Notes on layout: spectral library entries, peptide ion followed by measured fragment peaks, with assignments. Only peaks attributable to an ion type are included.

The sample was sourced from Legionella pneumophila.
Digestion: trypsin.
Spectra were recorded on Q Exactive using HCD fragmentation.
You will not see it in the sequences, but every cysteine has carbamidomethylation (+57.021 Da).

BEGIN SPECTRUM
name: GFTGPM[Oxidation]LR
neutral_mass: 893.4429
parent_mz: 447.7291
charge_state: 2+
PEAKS
120.081 | 0.68 [imm(F)]
141.066 | 0.06 [internal TG-H2O]
159.076 | 0.10 [internal TG]
175.119 | 0.24 [y1]
177.102 | 1.00 [a2]
205.097 | 0.28 [b2]
234.650 | 0.07 [y4-CH4SO++]
266.649 | 0.32 [y4++]
288.134 | 0.07 [b3-H2O]
288.203 | 0.05 [y2]
295.160 | 0.11 [y5++]
306.144 | 0.05 [b3]
336.678 | 0.09 [y6-H2O++]
345.155 | 0.08 [b4-H2O]
345.684 | 0.10 [y6++]
410.213 | 0.08 [y7-H2O++]
438.724 | 0.06 [p-H2O++]
468.293 | 0.27 [y4-CH4SO]
525.314 | 0.34 [y5-CH4SO]
532.291 | 0.38 [y4]
589.312 | 0.49 [y5]
626.362 | 0.45 [y6-CH4SO]
690.360 | 0.36 [y6]
END SPECTRUM
Match probability: 98%